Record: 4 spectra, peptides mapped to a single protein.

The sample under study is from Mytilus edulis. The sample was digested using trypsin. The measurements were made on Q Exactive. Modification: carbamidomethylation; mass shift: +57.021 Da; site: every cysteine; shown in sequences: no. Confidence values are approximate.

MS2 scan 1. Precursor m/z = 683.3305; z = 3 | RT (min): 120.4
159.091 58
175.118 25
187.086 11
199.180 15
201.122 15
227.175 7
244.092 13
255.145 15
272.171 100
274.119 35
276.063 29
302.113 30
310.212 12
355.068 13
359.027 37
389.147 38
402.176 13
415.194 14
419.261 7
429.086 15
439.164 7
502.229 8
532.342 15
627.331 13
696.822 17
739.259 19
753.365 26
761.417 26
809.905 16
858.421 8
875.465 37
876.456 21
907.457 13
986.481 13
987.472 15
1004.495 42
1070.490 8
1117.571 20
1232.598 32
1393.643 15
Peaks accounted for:
419.261 y4
532.342 y5
761.417 y8
875.465 y9
1004.495 y10
1117.571 y11
1232.598 y12
696.822 y13^2+
753.365 y14^2+
809.905 y15^2+
244.092 b3
858.421 y9-17
986.481 y10-18
987.472 y10-17
389.147 LCD internal
415.194 DWL internal
502.229 LLCD internal
159.091 immonium W
Call: GADWLLCDIENGGDLGSKK
Conf.: confident

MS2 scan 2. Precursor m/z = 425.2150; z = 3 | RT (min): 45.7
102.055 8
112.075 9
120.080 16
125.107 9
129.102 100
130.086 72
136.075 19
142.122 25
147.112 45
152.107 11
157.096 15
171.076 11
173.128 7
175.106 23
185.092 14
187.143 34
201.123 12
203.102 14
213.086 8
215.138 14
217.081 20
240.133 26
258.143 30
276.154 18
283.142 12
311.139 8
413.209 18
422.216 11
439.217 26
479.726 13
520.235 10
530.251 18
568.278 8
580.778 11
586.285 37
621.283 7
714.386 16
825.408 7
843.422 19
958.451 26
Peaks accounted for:
147.112 y1
276.154 y2
439.217 y3
586.285 y4
714.386 y5
843.422 y6
422.216 y6^2+
958.451 y7
479.726 y7^2+
530.251 y8^2+
580.778 y9^2+
215.138 b2
129.102 y1-18
130.086 y1-17
258.143 y2-18
568.278 y4-18
825.408 y6-18
187.143 a2
175.106 TT-28 internal
185.092 TT-18 internal
203.102 TT internal
217.081 TD internal
283.142 FY-28 internal
311.139 FY internal
520.235 DEKF internal
102.055 immonium E
120.080 immonium F
136.075 immonium Y
Call: LTTDEKFYEK
Conf.: confident

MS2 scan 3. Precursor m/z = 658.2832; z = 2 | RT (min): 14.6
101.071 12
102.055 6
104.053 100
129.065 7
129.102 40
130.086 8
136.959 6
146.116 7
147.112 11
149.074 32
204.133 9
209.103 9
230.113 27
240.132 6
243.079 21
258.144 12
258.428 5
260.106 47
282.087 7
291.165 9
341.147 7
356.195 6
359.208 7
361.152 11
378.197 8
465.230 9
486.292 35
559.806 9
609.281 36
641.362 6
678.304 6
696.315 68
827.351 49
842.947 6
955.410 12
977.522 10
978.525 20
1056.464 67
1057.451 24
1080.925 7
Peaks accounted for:
147.112 y1
204.133 y2
291.165 y3
378.197 y4
465.230 y5
609.281 y7
696.315 y8
827.351 y9
955.410 y10
1056.464 y11
260.106 b2
361.152 b3
129.102 y1-18
130.086 y1-17
678.304 y8-18
243.079 b2-17
230.113 QT internal
101.071 immonium Q
104.053 immonium M
Call: MQTQMSGSSSSGK
Conf.: confident

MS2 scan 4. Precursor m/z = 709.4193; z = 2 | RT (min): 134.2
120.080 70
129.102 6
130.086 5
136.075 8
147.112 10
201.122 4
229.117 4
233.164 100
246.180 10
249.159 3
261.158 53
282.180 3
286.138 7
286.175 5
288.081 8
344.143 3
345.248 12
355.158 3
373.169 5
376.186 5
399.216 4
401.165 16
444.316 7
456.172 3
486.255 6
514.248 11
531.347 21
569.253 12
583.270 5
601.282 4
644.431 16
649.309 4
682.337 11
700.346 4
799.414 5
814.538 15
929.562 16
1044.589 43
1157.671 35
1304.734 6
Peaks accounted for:
147.112 y1
246.180 y2
345.248 y3
444.316 y4
531.347 y5
644.431 y6
814.538 y8
929.562 y9
1044.589 y10
1157.671 y11
1304.734 y12
261.158 b2
129.102 y1-18
130.086 y1-17
233.164 a2
201.122 IS internal
229.117 ID internal
286.138 DGL internal
286.175 SVV internal
288.081 DDG internal
344.143 IDD internal
376.186 FID internal
401.165 IDDG internal
120.080 immonium F
Call: IFIDDGLISVVVK
Conf.: confident

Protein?
Pyruvate kinase (MEDL_53070, A0A8S3U4G4).

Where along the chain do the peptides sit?
MQTQMSGSSSSGK (104-116), LTTDEKFYEK (264-273), IFIDDGLISVVVK (296-308), GADWLLCDIENGGDLGSKK (311-329).

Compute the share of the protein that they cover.
55/651 residues (8%).